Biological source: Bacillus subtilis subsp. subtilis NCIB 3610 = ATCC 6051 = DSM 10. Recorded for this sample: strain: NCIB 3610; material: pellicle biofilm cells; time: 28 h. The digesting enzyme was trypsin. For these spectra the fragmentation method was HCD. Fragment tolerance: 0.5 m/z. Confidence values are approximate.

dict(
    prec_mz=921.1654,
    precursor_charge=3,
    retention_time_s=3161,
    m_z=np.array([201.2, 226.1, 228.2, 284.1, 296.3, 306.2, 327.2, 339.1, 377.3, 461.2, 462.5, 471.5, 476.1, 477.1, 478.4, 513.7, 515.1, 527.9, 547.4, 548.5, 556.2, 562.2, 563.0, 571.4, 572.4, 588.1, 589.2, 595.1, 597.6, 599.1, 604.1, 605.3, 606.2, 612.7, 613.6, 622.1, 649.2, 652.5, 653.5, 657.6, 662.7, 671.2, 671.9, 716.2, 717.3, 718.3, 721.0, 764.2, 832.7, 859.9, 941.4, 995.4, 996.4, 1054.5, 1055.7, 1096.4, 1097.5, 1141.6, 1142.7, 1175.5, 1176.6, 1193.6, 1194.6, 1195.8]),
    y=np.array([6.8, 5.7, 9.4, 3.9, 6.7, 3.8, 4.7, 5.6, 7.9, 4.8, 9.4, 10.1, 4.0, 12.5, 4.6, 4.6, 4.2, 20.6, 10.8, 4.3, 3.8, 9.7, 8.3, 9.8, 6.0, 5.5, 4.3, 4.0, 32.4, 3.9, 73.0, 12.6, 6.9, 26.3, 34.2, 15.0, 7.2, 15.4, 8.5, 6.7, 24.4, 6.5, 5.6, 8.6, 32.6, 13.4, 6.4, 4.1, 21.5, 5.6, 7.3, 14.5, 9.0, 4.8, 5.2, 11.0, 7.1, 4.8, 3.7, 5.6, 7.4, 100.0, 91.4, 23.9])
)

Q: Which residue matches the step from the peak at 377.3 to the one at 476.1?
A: The separation is 98.8, consistent with valine (V) at residue mass 99.1.

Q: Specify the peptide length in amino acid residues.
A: Length: 25 residues.

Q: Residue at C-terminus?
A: Arginine, R.

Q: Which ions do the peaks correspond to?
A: 1193.6: y11, 1194.6: y11 13C, 604.1: y6, 717.3: y7, 597.6: y11²⁺, 662.7: b12-H2O²⁺ or b12-NH3²⁺, 527.9: b9²⁺, 652.5: y12-H2O²⁺, 622.1: b11²⁺, 995.4: y9, 718.3: y7 13C, 605.3: y6 13C, 1096.4: y10, 547.4: y5, 471.5: b8²⁺, 571.4: b10²⁺, 996.4: y9 13C, 716.2: b6, 377.3: y3, 941.4: b8, 1097.5: y10 13C, 201.2: b2, 671.2: b12²⁺, 721.0: b13²⁺, 1175.5: y11-H2O, 1141.6: b10, 1054.5: b9, 461.2: b4, 548.5: y5 13C, 476.1: y4, 306.2: y2, 1142.7: b10 13C

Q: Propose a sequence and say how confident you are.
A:
- LSLM[Oxidation]VRPQLSTVVQPTYDIGAVAMR [0.99]

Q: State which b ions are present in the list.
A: b2, b4, b6, b8, b9, b10, b11, b12 and b13.

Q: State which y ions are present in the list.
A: y2, y3, y4, y5, y6, y7, y9, y10 and y11.

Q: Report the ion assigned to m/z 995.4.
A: Ion: y9. m/z: 995.4. Corresponds to the last 9 residues (YDIGAVAMR), charge 1+.